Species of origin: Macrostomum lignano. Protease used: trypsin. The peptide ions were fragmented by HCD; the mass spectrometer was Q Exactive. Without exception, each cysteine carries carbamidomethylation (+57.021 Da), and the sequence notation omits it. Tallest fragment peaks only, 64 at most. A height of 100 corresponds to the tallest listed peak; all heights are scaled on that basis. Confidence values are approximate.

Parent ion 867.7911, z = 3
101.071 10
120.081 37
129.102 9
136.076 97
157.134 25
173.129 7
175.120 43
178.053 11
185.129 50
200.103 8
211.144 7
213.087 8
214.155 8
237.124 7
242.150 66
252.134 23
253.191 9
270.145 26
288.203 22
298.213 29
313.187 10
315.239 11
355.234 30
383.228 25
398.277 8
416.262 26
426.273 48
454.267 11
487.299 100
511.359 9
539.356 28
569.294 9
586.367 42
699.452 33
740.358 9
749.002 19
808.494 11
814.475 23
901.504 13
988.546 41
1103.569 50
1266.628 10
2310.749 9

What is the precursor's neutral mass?
2600.351 Da. Working: subtract the proton mass 1.00728 from the m/z, then multiply by 3.

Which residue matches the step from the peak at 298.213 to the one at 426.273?
Peak-to-peak difference 128.060; matches glutamine (Q), residue mass 128.059.

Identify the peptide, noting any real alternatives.
ALLQLPTAIADNGGYDSSDLVAQIR, 99%

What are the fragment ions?
101.07 = imm. Q; 136.08 = imm. Y; 157.13 = a2+; 175.12 = y1+; 185.13 = b2+; 200.10 = internal AQ; 211.14 = internal LP; 214.16 = internal LQ-CO; 242.15 = internal LQ; 252.13 = internal PTA-H2O; 270.15 = internal PTA; 288.20 = y2+; 298.21 = b3+; 313.19 = internal AQI; 355.23 = internal LLQ; 383.23 = internal LPTA; 398.28 = a4+; 416.26 = y3+; 426.27 = b4+; 454.27 = internal PTAIA; 487.30 = y4+; 511.36 = a5+; 539.36 = b5+; 569.29 = internal PTAIAD; 586.37 = y5+; 699.45 = y6+; 808.49 = b8+; 814.48 = y7+; 901.50 = y8+; 988.55 = y9+; 1103.57 = y10+; 1266.63 = y11+

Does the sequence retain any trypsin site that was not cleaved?
The peptide contains none.